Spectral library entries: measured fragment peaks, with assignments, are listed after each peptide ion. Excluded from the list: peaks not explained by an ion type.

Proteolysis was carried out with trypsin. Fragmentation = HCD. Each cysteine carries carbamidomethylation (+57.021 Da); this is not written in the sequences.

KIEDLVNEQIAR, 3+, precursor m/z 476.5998
pico 158.093 intens. 0.06 (y1-NH3), pico 175.119 intens. 0.62 (y1), pico 214.191 intens. 0.04 (a2), pico 216.097 intens. 0.05 (int. NE-CO)
pico 226.081 intens. 0.13 (int. NE-H2O), pico 229.130 intens. 0.12 (y2-NH3), pico 240.098 intens. 0.09 (int. EQ-H2O), pico 242.187 intens. 0.04 (b2)
pico 244.093 intens. 0.12 (int. NE), pico 246.156 intens. 0.63 (y2), pico 258.108 intens. 0.04 (int. EQ), pico 342.210 intens. 0.05 (y3-NH3)
pico 353.219 intens. 0.05 (b3-H2O), pico 358.161 intens. 0.29 (int. IED), pico 359.240 intens. 0.74 (y3), pico 371.229 intens. 0.21 (b3)
pico 372.151 intens. 0.06 (int. NEQ), pico 468.245 intens. 0.13 (b4-H2O), pico 469.232 intens. 0.05 (b4-NH3), pico 470.273 intens. 0.23 (y4-NH3)
pico 486.254 intens. 0.41 (b4), pico 487.303 intens. 0.59 (y4), pico 571.347 intens. 0.25 (a5), pico 581.325 intens. 0.15 (b5-H2O)
pico 598.330 intens. 0.16 (y5-H2O), pico 599.338 intens. 1.00 (b5), pico 616.340 intens. 0.49 (y5), pico 670.413 intens. 0.13 (a6)
pico 698.413 intens. 0.24 (b6), pico 712.370 intens. 0.04 (y6-H2O), pico 713.357 intens. 0.35 (y6-NH3), pico 730.383 intens. 1.00 (y6)
pico 812.448 intens. 0.13 (b7), pico 941.488 intens. 0.04 (b8)
Est. probability: 99%